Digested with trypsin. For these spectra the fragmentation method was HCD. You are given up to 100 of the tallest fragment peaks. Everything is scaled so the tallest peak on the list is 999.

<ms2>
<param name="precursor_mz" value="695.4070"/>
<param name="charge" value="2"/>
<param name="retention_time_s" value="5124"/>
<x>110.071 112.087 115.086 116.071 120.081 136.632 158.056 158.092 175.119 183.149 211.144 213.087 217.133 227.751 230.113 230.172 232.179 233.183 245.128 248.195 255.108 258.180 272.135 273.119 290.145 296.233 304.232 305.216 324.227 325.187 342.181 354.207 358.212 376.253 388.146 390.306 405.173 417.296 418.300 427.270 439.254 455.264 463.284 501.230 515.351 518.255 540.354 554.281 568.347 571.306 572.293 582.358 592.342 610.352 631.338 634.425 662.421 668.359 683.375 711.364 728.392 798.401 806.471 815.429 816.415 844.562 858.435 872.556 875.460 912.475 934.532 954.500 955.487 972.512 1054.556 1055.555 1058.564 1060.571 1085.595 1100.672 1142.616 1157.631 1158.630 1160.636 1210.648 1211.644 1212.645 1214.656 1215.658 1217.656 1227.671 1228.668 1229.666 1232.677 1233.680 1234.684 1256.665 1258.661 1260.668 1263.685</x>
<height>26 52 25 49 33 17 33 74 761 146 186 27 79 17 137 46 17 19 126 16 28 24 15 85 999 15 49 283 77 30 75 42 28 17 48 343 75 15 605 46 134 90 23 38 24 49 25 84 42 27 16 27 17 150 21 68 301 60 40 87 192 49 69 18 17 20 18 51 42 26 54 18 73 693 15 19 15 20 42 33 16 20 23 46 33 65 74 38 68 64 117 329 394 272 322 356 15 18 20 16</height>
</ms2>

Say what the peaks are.
175.119 y1 +R | 290.145 y2 +D | 405.173 y3 +D | 518.255 y4 +I | 631.338 y5 +I | 728.392 y6 +P | 875.460 y7 +F | 972.512 y8 +P | 418.300 b1 +[TMTpro]-L | 515.351 b2 +P | 662.421 b3 +F | 872.556 b5 +PI | 1100.672 b7 +ID | 158.092 y1-NH3 | 272.135 y2-H2O | 273.119 y2-NH3 | 388.146 y3-NH3 | 501.230 y4-NH3 | 711.364 y6-NH3 | 858.435 y7-NH3 | 954.500 y8-H2O | 955.487 y8-NH3 | 390.306 a1 | 634.425 a3 | 844.562 a5 | 183.149 internal-PI-CO | 211.144 internal-PI | 217.133 internal-PF-CO | 245.128 internal-PF | 324.227 internal-PII | 342.181 internal-PFP | 358.212 internal-FPI | 439.254 internal-PIID | 455.264 internal-PFPI | 554.281 internal-PIIDD | 568.347 internal-PFPII | 683.375 internal-PFPIID | 112.087 Imm-R-NH3 | 120.081 Imm-F | 305.216 intact tag

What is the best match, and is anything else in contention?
{"[TMTpro]-LPFPIIDDR": "99%"}